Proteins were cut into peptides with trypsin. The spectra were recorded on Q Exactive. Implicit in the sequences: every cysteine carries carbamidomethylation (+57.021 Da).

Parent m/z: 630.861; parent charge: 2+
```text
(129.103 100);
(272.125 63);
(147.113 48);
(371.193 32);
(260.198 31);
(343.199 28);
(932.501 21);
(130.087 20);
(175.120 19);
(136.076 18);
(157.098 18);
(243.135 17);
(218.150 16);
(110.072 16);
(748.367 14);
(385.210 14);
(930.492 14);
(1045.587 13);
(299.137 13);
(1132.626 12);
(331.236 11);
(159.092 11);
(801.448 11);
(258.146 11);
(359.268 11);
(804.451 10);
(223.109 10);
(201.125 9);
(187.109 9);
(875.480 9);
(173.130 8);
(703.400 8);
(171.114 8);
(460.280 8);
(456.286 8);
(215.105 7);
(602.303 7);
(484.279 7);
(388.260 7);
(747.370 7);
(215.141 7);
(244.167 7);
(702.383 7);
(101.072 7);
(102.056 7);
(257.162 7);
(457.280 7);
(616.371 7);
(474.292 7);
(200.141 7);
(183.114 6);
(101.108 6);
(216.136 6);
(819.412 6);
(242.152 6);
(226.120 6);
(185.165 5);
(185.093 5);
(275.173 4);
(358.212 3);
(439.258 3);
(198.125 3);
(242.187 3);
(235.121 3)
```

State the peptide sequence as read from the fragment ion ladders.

From precursor m/z 630.861 and charge 2+, the neutral mass comes to 1259.707 Da.

The y ions, taken from the C-terminus, build up from water plus a proton (19.018):
y1 147.113: +128.095 = K
y2 218.150: +71.037 = A
y3 331.236: +113.086 = L/I
y4 460.280: +129.044 = E
y(n) 616.371: +156.091 = a gap consistent with R, or G + V
y(n) 703.400: +87.029 = S
y(n) 804.451: +101.051 = T
y(n) 875.480: +71.029 = A
y(n) 932.501: +57.021 = G
y(n) 1045.587: +113.086 = L/I
y(n) 1132.626: +87.039 = S
The gap from the last y ion to the whole peptide (MH+) is 128.09, which corresponds to K

Reading from the N-terminal end, the b series starts at a proton (1.007):
b2 216.136: +215.129 = a gap consistent with K + S
b(n) 457.280: +241.144 = a gap consistent with L/I + Q
b(n) 702.383: +245.103 = a gap consistent with M + N
b(n) 801.448: +99.065 = V
b(n) 930.492: +129.044 = E
Last b -> MH+ - H2O (whole peptide): 312.21 = a gap consistent with R + R

b 702.383 plus y 616.371 differs from the neutral mass plus two protons by 57.03 = G

The sequence assigned to this spectrum is KSLGATSGVELAK, and its computed mass is 1259.709 Da. These steps cannot tell L from I.

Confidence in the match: high, 99%
Assignments:
147.113,y1
218.150,y2
331.236,y3
460.280,y4
616.371,y6
703.400,y7
804.451,y8
875.480,y9
932.501,y10
1045.587,y11
1132.626,y12
216.136,b2
457.280,b5
702.383,b8
801.448,b9
930.492,b10
129.103,y1-H2O
130.087,y1-NH3
200.141,y2-H2O
201.125,y2-NH3
343.199,y7-H2O 2+
198.125,b2-H2O
101.108,a1
242.152,int(LGA)
258.146,int(SLG)
102.056,imm. E